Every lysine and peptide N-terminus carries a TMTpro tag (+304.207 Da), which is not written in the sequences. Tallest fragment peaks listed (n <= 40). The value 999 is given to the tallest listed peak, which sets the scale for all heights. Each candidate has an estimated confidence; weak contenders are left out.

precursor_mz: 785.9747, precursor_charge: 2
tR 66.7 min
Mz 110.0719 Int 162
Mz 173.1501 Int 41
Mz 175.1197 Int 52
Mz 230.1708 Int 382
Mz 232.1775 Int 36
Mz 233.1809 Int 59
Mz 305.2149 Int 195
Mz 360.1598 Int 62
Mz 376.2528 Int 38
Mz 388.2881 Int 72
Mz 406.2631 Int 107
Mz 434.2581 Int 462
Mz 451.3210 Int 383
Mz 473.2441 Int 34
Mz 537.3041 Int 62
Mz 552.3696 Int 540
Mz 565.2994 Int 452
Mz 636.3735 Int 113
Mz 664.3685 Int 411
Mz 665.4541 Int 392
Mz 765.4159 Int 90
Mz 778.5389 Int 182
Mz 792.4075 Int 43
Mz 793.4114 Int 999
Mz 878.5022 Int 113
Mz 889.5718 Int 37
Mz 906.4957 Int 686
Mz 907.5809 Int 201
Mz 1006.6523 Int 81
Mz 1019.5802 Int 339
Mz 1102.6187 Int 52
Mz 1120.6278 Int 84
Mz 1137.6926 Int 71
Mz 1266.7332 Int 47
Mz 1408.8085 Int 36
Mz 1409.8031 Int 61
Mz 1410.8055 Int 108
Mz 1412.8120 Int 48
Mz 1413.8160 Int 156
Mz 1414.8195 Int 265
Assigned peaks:
451.3210  y1
552.3696  y2
665.4541  y3
778.5389  y4
907.5809  y5
1006.6523  y6
1137.6926  y7
434.2581  b1
565.2994  b2
664.3685  b3
793.4114  b4
906.4957  b5
1019.5802  b6
1120.6278  b7
889.5718  y5-18
1102.6187  b7-18
406.2631  a1
537.3041  a2
636.3735  a3
765.4159  a4
878.5022  a5
360.1598  int MVE
473.2441  int MVEI
305.2149  whole tag
Candidate: EMVEIITK, 99%
Elemental formula: C58[13C]14H125N11[15N]4O20S
Monoisotopic mass: 1569.9297 Da
Explained intensity: 79%
Bonds covered: 7 of 7
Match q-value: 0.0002
Protein: Mitochondrial-processing peptidase subunit alpha (Pmpca, Q9DC61)
Protein positions: 402-409
Protein's organism: Mus musculus
Observed mass: 1569.935 Da
Residues the ladder does not order: none

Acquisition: The analysed material came from Mus musculus. Conditions of this sample: material: heart tissue; fraction: 40. Proteins were cut into peptides with trypsin. Precursors were fragmented using HCD; instrument: Q Exactive HF.